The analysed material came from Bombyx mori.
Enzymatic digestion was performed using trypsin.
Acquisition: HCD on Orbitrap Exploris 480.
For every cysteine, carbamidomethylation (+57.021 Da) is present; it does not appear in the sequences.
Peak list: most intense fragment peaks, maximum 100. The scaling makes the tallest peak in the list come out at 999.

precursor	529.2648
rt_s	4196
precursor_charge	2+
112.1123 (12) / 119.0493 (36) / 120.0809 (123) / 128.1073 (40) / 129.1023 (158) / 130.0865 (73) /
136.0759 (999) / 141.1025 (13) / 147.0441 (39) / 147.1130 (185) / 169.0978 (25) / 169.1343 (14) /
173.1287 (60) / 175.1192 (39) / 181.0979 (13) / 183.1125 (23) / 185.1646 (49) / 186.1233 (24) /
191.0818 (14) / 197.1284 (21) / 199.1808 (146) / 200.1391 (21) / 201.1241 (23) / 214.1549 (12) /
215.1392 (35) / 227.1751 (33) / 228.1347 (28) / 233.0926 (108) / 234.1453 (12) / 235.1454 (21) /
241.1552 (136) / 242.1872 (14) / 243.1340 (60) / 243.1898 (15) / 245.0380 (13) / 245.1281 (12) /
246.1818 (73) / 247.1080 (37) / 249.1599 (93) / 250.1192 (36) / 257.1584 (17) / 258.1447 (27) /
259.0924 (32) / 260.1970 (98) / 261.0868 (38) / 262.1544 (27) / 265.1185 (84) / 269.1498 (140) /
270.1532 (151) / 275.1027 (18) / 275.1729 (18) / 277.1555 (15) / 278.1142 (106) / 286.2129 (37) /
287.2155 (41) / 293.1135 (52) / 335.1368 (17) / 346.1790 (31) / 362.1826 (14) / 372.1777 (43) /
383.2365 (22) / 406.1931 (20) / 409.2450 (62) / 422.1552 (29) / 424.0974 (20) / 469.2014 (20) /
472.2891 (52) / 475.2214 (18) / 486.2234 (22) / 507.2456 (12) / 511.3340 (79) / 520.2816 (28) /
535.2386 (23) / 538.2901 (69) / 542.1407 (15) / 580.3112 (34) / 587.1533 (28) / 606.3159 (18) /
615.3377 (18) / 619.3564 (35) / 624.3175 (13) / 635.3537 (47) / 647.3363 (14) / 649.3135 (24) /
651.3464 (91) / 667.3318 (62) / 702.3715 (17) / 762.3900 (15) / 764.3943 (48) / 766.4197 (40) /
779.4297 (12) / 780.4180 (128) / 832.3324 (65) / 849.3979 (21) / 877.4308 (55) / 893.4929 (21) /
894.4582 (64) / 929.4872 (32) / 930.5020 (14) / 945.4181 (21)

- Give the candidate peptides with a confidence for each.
  YNLEEYVK (almost certain)

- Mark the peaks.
  136.0759  imm. Y
147.1130  y1
129.1023  y1-H2O
780.4180  y6
278.1142  b2
130.0865  y1-NH3
246.1818  y2
538.2901  y4
894.4582  y7
409.2450  y3
667.3318  y5
877.4308  y7-NH3
372.1777  internal LEE
261.0868  b2-NH3
250.1192  a2
422.1552  internal EEY
520.2816  y4-H2O
535.2386  internal LEEY
486.2234  internal NLEE